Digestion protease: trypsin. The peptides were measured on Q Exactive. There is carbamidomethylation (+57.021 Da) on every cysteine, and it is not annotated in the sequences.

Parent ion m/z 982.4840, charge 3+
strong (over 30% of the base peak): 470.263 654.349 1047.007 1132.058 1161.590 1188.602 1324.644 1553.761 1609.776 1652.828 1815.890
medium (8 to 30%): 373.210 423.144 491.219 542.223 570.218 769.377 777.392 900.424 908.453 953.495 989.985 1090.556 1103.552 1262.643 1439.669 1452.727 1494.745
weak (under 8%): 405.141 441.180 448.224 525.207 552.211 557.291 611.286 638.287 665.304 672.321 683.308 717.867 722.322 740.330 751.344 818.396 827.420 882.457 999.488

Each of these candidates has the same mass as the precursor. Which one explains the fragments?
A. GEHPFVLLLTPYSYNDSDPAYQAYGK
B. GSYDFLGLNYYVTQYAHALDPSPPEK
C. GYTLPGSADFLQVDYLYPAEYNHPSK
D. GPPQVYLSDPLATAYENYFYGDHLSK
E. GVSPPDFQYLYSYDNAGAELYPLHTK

GSYDFLGLNYYVTQYAHALDPSPPEK, candidate B.

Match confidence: probable
Labelled peaks:
373.210: y3
405.141: b4-H2O
441.180: int. NYY
448.224: int. GLNY
470.263: y4
542.223: a5
552.211: b5-H2O
557.291: y5
570.218: b5
654.349: y6
665.304: b6-H2O
683.308: b6
717.867: y13-H2O^2
722.322: b7-H2O
740.330: b7
769.377: y7
777.392: y14^2
818.396: y15-NH3^2
882.457: y8
908.453: y16^2
953.495: y9
989.985: y17^2
1047.007: y18^2
1090.556: y10
1103.552: y19^2
1132.058: y20^2
1161.590: y11
1188.602: y21^2
1324.644: y12
1452.727: y13
1553.761: y14
1652.828: y15
1815.890: y16